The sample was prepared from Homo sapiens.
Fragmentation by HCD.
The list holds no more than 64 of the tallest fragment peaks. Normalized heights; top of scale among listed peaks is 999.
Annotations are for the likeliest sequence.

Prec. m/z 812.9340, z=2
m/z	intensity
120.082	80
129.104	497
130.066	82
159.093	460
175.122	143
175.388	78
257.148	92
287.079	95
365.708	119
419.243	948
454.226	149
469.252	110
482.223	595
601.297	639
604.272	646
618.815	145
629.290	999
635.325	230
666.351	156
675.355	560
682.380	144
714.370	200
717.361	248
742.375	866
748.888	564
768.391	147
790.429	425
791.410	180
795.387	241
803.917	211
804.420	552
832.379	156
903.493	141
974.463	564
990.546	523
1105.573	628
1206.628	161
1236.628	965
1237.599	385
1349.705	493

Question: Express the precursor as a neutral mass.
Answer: It is 1623.853 Da, since (m/z − 1.00728) × 2 gives that value.

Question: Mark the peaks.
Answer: 175.122 y1 +R, 419.243 y3 +PF, 790.429 y6 +NKE, 990.546 y8 +SL, 1105.573 y9 +D, 1236.628 y10 +M, 618.815 y10++, 1349.705 y11 +I, 675.355 y11++, 748.888 y12++ +F, 635.325 b5, 1206.628 b10, 666.351 y11-H2O++, 717.361 b12-NH3++, 804.420 precursor-NH3++, 120.082 imm F

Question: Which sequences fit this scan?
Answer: KFIMDSLNKEPFR (prob. 99%)